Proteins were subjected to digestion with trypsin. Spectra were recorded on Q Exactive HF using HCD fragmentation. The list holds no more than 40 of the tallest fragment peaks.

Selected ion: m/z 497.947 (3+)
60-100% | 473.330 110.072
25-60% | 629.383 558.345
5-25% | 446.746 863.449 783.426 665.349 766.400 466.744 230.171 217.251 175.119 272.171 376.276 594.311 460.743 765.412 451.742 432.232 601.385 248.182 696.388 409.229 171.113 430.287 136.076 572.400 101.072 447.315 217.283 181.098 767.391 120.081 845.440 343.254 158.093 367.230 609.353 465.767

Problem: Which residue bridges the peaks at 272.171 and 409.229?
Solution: Gap 137.058: histidine (H), residue mass 137.059.

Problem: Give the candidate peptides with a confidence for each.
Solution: [TMT6plex]-LSQAPTANAHPR
ID confidence: confident, 99%

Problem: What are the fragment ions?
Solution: [(110.072, "imm H"), (629.383, "b4"), (558.345, "b3"), (863.449, "y8"), (665.349, "y6"), (766.400, "y7"), (230.171, "intact tag"), (175.119, "y1"), (272.171, "y2"), (594.311, "y5"), (432.232, "y8²⁺"), (601.385, "a4"), (409.229, "y3"), (430.287, "b2"), (101.072, "imm Q"), (845.440, "y8-H2O"), (343.254, "b1"), (158.093, "y1-NH3")]

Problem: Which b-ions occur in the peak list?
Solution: b1, b2, b3 and b4.